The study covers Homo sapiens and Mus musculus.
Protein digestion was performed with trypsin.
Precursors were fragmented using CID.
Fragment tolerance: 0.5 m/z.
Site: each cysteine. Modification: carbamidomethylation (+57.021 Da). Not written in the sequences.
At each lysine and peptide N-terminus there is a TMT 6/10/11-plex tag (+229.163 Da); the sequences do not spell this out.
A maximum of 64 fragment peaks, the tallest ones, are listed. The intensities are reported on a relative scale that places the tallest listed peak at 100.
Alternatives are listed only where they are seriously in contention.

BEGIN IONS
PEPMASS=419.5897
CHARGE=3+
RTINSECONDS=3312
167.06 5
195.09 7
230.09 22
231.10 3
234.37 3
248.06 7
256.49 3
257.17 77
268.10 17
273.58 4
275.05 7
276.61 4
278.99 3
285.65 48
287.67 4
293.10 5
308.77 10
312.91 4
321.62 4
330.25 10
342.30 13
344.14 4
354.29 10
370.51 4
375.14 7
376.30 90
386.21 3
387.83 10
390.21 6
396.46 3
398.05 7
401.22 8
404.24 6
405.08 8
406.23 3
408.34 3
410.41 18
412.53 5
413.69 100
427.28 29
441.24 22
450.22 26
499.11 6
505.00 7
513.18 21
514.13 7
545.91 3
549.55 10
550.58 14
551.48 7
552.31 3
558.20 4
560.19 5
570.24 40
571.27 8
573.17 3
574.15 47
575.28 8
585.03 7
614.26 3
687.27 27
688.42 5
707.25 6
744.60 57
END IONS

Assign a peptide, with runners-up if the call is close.
GTWLGHK [very high]

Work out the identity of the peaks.
413.69 parent-H2O+++, 376.30 y1, 257.17 y2++, 285.65 y3++, 574.15 b3, 570.24 y3, 687.27 b4, 441.24 b6++, 513.18 y2, 342.30 y4++, 571.27 y3 M+1, 575.28 b3 M+1, 514.13 y2 M+1, 688.42 b4 M+1

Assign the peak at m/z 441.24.
m/z 441.24 is labelled b6++, which refers to the first 6 residues (GTWLGH), charge 2+.

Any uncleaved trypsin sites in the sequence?
Zero.

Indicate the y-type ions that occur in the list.
y1, y2, y3 and y4.

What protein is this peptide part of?
Diacylglycerol lipase-alpha (DAGLA, Q9Y4D2, Homo sapiens), residues 424 to 430; it is shared, with other genes numbering 1.